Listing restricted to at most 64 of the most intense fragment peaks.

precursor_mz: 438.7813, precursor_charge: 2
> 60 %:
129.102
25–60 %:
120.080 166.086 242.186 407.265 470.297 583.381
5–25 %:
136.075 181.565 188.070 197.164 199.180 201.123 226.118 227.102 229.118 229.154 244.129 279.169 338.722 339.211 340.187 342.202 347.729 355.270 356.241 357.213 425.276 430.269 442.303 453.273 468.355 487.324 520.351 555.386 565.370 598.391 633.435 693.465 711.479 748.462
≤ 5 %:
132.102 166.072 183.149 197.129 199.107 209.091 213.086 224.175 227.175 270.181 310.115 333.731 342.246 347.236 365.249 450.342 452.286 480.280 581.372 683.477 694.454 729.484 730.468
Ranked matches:
1) KDLLKLF	0.35
2) KDLIKLF	0.30
3) KDILKLF	0.30
Mass alone cannot separate the I and L versions.
Annotation, assuming the first: y1+ = 166.086, y2+ = 279.169, y3+ = 407.265, y4+ = 520.351, y5+ = 633.435, y6+ = 748.462, b2+ = 244.129, b3+ = 357.213, b4+ = 470.297, b5+ = 598.391, b6+ = 711.479, b6++ = 356.241, b2-H2O+ = 226.118, b2-NH3+ = 227.102, b3-NH3+ = 340.187, b4-H2O+ = 452.286, b4-NH3+ = 453.273, b5-NH3+ = 581.372, b6-H2O+ = 693.465, b6-NH3+ = 694.454, b6-H2O++ = 347.236, b6-NH3++ = 347.729, a4+ = 442.303, a6+ = 683.477, p-NH3++ = 430.269, int(LL-CO) = 199.180, int(DL-CO) = 201.123, int(LL) = 227.175, int(DL) = 229.118, int(LK) = 242.186, int(DLL) = 342.202, int(LLK) = 355.270, int(LLKL) = 468.355, immonium F = 120.080

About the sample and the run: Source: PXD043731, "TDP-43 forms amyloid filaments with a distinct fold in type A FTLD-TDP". The sample was obtained from Homo sapiens. The study determines cryo-EM structures of assembled TDP-43 filaments from prefrontal cortex of individuals with type A FTLD-TDP. Mass spectrometry of the sarkosyl-insoluble, pronase-treated filament fraction was used to identify post-translational modifications of assembled TDP-43. The two runs are STAGE-tip fractions of chymotryptic digests; there is no control group. enzyme=chymotrypsin. Note that the data were acquired on Orbitrap Eclipse with HCD fragmentation.